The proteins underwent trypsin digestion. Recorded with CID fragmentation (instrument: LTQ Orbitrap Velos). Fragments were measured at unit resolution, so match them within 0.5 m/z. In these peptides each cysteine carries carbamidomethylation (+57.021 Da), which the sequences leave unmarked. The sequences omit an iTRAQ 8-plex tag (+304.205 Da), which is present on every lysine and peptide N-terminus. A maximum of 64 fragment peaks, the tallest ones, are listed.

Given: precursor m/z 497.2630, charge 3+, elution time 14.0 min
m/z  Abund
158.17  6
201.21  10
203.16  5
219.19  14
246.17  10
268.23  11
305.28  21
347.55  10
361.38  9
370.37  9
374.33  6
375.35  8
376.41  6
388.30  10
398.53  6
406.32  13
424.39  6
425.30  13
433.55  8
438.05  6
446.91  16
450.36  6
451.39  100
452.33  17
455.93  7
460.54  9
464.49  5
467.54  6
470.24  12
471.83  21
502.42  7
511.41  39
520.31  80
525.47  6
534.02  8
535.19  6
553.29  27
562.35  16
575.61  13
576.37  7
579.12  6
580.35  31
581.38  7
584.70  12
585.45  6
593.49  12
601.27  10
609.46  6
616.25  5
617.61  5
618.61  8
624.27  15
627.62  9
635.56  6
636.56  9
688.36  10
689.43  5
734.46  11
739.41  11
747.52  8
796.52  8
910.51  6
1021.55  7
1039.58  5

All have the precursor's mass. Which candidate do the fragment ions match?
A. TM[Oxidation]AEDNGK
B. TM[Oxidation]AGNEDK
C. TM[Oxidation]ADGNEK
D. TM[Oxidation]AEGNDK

The answer is C. Matched b and y ions: 6 for A, 6 for B, 12 for C and 6 for D.

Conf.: 99%
Fragment ions: 361.38: b4-H2O++; 370.37: b4++; 406.32: b1; 446.91: b6-H2O++; 451.39: y1; 452.33: y1 iso1; 455.93: b6++; 511.41: b7-H2O++; 520.31: b7++; 534.02: y7-H2O++; 553.29: b2; 562.35: y2-H2O; 580.35: y2; 581.38: y2 iso1; 624.27: b3; 734.46: y4-NH3; 739.41: b4; 796.52: b5; 910.51: b6; 1021.55: b7-H2O; 1039.58: b7